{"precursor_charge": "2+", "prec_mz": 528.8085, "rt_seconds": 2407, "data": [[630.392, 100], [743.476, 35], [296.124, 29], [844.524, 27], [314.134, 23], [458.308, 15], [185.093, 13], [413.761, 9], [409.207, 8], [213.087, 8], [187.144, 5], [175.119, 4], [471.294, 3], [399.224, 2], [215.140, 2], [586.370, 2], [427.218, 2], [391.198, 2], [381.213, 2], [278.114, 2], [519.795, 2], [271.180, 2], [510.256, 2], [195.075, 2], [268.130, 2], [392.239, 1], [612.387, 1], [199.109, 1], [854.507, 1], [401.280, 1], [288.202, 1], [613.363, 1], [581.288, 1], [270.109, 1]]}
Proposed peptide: DPTITAGLLR
P(correct): 99%
Other possibilities: n/a
Modifications: none
Molecular formula: C46H81N13O15
Precursor mass error: +4.7 ppm
Bond coverage: 7 of 9
Order not shown by the fragments: T5-A6, G7-L8
Fragment annotation: y1 175.119, y2 288.202, y4 458.308, y6 630.392, y7 743.476, y8 844.524, y9^2 471.294, b2 213.087, b3 314.134, b4 427.218, y6-H2O 612.387, y6-NH3 613.363, y8-H2O^2 413.761, b2-H2O 195.075, b3-H2O 296.124, b4-H2O 409.207, b5-H2O 510.256, b6-H2O 581.288, a2 185.093, a4 399.224, prec-H2O^2 519.795, internal-TI-CO 187.144, internal-PT 199.109, internal-TI 215.140

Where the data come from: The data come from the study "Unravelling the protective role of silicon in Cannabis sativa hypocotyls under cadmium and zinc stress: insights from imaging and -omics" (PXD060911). The sample was taken from Cannabis sativa. Recorded for this sample: material: hypocotyl; treatment: cadmium + silicon. Proteins were proteolysed with trypsin. MS2 spectra: CID, acquired on TripleTOF 6600.